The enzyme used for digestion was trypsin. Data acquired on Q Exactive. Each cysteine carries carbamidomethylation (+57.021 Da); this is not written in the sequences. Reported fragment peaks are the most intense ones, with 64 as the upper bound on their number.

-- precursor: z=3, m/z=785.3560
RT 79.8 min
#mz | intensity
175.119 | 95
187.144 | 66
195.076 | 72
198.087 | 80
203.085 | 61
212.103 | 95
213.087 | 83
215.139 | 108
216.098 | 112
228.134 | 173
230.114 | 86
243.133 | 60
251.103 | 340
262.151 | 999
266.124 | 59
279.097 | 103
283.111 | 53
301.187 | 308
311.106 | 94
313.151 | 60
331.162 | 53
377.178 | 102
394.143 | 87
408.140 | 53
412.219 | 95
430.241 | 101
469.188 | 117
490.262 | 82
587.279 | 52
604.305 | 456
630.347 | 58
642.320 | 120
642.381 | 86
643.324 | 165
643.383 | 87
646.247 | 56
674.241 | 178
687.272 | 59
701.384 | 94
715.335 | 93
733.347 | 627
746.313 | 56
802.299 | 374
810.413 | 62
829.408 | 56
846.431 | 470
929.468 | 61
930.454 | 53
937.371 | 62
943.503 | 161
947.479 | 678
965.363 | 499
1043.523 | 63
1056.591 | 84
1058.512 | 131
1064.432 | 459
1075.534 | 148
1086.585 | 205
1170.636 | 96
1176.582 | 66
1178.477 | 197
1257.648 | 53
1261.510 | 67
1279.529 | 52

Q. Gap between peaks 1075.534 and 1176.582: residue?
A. They sit 101.048 apart, and that matches threonine (T) (residue mass 101.048).

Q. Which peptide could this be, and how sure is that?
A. DYEEHQYVNTQTLENLDSR
Match confidence: confident, 99%
Alternatives: nothing close

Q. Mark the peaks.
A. 175.119 = y1; 187.144 = int. TL-CO; 198.087 = int. NT-H2O; 212.103 = int. TQ-H2O; 215.139 = int. TL; 216.098 = int. NT; 230.114 = int. TQ; 243.133 = int. LE; 251.103 = a2; 262.151 = y2; 266.124 = int. HQ; 279.097 = b2; 313.151 = int. TQT-H2O; 331.162 = int. TQT; 377.178 = y3; 408.140 = b3; 490.262 = y4; 587.279 = y5-NH3; 604.305 = y5; 646.247 = a5; 674.241 = b5; 715.335 = y6-H2O; 733.347 = y6; 802.299 = b6; 829.408 = y7-NH3; 846.431 = y7; 929.468 = y8-H2O; 930.454 = y8-NH3; 937.371 = a7; 947.479 = y8; 965.363 = b7; 1058.512 = y9-NH3; 1064.432 = b8; 1075.534 = y9; 1176.582 = y10; 1178.477 = b9; 1261.510 = b10-H2O; 1279.529 = b10
Probable co-eluting peptide: LNATNIELATVEPGK/2 at m/z 785.43, with 228.134 = b2; 301.187 = y3; 630.347 = y6; 701.384 = y7; 943.503 = y9; 1056.591 = y10; 1170.636 = y11